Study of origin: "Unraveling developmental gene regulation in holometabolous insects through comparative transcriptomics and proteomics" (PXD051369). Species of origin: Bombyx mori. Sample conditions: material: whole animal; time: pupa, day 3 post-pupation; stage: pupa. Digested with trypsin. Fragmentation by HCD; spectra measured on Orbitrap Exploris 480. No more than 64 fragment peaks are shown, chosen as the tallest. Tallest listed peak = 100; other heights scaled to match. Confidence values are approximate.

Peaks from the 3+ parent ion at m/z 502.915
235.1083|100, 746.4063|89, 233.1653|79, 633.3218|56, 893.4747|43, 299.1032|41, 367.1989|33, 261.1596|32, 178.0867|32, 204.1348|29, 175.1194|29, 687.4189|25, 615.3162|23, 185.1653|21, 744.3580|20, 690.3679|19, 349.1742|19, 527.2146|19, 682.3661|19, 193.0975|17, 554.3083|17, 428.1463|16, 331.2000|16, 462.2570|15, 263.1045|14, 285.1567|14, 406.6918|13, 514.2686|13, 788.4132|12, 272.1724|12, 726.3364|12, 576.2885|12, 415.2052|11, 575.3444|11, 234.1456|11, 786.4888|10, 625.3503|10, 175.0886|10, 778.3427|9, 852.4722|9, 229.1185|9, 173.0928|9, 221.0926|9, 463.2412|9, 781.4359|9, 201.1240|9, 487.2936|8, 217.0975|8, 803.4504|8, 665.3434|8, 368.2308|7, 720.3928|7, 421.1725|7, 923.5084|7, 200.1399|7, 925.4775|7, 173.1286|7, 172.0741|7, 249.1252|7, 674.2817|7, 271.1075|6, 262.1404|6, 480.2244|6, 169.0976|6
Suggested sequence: (+42.01)-YTNYAAVQELHR
Estimated confidence: doubtful, 35%
Other candidates: none
Observed mass: 1505.723 Da
Annotation: a1 at 178.09, y1 at 175.12, y5 at 682.37, y4 at 554.31, y8(2+) at 462.26, y7 at 852.47, y6 at 781.44, y5-NH3 at 665.34, b3 at 421.17, y8 at 923.51